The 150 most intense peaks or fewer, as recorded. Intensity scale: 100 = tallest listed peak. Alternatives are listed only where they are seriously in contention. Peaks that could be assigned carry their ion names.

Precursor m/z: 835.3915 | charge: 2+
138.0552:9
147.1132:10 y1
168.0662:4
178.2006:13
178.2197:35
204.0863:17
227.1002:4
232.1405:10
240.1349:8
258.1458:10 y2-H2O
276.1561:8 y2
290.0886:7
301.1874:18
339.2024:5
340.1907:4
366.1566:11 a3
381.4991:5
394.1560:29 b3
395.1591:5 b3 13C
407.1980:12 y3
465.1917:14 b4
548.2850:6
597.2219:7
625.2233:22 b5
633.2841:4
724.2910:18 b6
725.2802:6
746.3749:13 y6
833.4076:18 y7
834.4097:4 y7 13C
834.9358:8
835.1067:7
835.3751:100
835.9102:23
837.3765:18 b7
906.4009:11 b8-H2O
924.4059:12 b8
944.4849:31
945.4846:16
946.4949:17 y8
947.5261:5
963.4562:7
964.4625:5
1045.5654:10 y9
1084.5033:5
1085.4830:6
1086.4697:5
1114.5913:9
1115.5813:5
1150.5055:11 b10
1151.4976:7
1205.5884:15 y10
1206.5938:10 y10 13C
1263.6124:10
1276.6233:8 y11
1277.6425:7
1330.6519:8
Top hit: C(+39.99)LHAC(+57.02)VISPEIMEK (confidence 70%)

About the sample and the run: The biological source of the sample is Macaca mulatta. The sample: material: depleted plasma; health: cortical injury of primary motor cortex; time: 14 days after injury (before second infusion). Digestion enzyme: trypsin. Instrument: Orbitrap Fusion Lumos; fragmentation: HCD.